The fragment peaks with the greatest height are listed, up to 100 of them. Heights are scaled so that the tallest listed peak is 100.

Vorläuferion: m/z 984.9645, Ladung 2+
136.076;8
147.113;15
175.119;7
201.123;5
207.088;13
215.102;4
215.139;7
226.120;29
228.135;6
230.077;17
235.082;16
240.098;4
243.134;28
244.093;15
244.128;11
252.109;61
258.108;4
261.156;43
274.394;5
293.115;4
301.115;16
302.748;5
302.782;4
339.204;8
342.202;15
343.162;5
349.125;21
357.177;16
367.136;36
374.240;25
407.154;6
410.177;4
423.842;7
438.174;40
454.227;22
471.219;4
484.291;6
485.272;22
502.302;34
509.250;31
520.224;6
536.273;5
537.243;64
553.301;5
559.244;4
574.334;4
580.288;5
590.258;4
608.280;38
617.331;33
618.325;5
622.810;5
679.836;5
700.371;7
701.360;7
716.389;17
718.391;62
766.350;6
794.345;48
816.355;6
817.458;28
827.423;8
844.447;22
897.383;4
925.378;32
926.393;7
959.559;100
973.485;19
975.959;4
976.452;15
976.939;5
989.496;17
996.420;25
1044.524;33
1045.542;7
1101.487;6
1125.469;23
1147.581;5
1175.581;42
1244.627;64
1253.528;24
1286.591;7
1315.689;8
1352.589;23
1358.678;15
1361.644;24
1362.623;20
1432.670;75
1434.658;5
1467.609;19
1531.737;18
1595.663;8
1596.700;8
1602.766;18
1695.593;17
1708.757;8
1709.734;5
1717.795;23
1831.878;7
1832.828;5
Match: HNDAVAE(+57.02)MAEQVDQLNK [high]
Modifications: carbamidomethylation on E7
Mass error: +7.0 ppm
Share of listed intensity explained: 65%
Cleavages seen: 16 of 16
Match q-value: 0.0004
Observed mass: 1967.914 Da
Order taken from the database: none
What each peak is: 147.113 (y1), 215.102 (int VD), 228.135 (int QV), 230.077 (int ND), 235.082 (b2-NH3), 240.098 (int AE(+57.02)-H2O), 244.093 (int DQ), 244.128 (y2-NH3), 252.109 (b2), 258.108 (int AE(+57.02)), 261.156 (y2), 301.115 (int NDA), 343.162 (int QVD), 349.125 (b3-H2O), 357.177 (int VAE(+57.02)), 367.136 (b3), 374.240 (y3), 410.177 (a4), 438.174 (b4), 471.219 (int QVDQ), 484.291 (y4-H2O), 485.272 (y4-NH3), 502.302 (y4), 509.250 (a5), 520.224 (b5-NH3), 537.243 (b5), 590.258 (b6-H2O), 608.280 (b6), 617.331 (y5), 716.389 (y6), 766.350 (a7), 794.345 (b7), 827.423 (y7-NH3), 844.447 (y7), 897.383 (a8), 925.378 (b8), 973.485 (y8), 975.959 (parent-H2O^2+), 976.452 (parent-NH3^2+), 996.420 (b9), 1044.524 (y9), 1125.469 (b10), 1175.581 (y10), 1253.528 (b11), 1352.589 (b12), 1361.644 (y11), 1432.670 (y12), 1467.609 (b13), 1531.737 (y13), 1595.663 (b14), 1602.766 (y14), 1708.757 (b15), 1717.795 (y15), 1831.878 (y16)

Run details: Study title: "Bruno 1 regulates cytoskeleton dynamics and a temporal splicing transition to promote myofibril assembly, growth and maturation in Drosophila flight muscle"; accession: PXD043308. Sampled organism(s): Drosophila melanogaster. Conditions of this sample: material: flight muscle. Proteins were digested with trypsin. MS instrument: Q Exactive HF | fragmentation: HCD.